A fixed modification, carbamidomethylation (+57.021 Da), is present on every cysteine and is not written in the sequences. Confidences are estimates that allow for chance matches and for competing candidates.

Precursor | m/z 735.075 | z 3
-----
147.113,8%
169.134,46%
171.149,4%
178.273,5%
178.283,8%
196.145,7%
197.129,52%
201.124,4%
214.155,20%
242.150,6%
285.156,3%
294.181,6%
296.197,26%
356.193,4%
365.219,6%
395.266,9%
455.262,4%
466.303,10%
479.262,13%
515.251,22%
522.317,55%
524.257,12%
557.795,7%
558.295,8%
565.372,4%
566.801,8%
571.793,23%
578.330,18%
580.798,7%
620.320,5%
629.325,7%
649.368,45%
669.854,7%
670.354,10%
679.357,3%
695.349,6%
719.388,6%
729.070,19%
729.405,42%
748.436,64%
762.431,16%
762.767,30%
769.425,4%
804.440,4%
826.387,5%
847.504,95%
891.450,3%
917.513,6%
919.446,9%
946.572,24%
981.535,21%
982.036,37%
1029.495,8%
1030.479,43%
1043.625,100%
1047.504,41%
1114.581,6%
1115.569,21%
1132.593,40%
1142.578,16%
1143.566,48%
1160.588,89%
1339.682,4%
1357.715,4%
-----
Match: QIENARMFGIPVVVAVNAFK (high, 99%)
Chemical formula: C101H163N27O26S
Calculated mass: 2202.1983 Da
Intensity explained: 88%
Cleavages seen: 12 of 19
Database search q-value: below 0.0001
Protein match: C-1-tetrahydrofolate synthase, cytoplasmic (MTHFD1, P11586)
Protein's organism: Homo sapiens
Neutral mass: 2202.203 Da
Order not fixed by the main ion series: Q1-I2, E3-G9
Peak identities:
-----
147.113,8% <y(1)>
169.134,46% <PV-CO internal>
171.149,4% <n/a>
178.273,5% <n/a>
178.283,8% <n/a>
196.145,7% <n/a>
197.129,52% <PV internal>
201.124,4% <n/a>
214.155,20% <a(2)>
242.150,6% <b(2)>
285.156,3% <AVN internal>
294.181,6% <y(2)>
296.197,26% <PVV internal>
356.193,4% <AVNA internal>
365.219,6% <y(3)>
395.266,9% <PVVV internal>
455.262,4% <n/a>
466.303,10% <PVVVA internal>
479.262,13% <y(4)>
515.251,22% <b(9)-H2O++>
522.317,55% <y(10)++>
524.257,12% <b(9)++>
557.795,7% <n/a>
558.295,8% <n/a>
565.372,4% <PVVVAV internal>
566.801,8% <n/a>
571.793,23% <b(10)-H2O++>
578.330,18% <y(5)>
580.798,7% <b(10)++>
620.320,5% <b(11)-H2O++>
629.325,7% <b(11)++>
649.368,45% <y(6)>
669.854,7% <b(12)-H2O++>
670.354,10% <b(12)-H2O++ M+1>
679.357,3% <n/a>
695.349,6% <b(6)-NH3>
719.388,6% <b(13)-H2O++>
729.070,19% <parent-H2O+++>
729.405,42% <parent-NH3+++>
748.436,64% <y(7)>
762.431,16% <n/a>
762.767,30% <n/a>
769.425,4% <n/a>
804.440,4% <b(15)-H2O++>
826.387,5% <b(7)-NH3>
847.504,95% <y(8)>
891.450,3% <n/a>
917.513,6% <n/a>
919.446,9% <n/a>
946.572,24% <y(9)>
981.535,21% <y(18)++>
982.036,37% <y(18)++ M+1>
1029.495,8% <b(9)-H2O>
1030.479,43% <b(9)-NH3>
1043.625,100% <y(10)>
1047.504,41% <b(9)>
1114.581,6% <n/a>
1115.569,21% <n/a>
1132.593,40% <a(10)>
1142.578,16% <b(10)-H2O>
1143.566,48% <b(10)-NH3>
1160.588,89% <b(10)>
1339.682,4% <b(12)-NH3>
1357.715,4% <n/a>
-----

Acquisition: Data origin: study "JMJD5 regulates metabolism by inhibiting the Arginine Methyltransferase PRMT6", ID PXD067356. The study's record names Homo sapiens and Mus musculus. Protease: trypsin. Note that the data were acquired on Orbitrap Fusion Lumos with HCD fragmentation.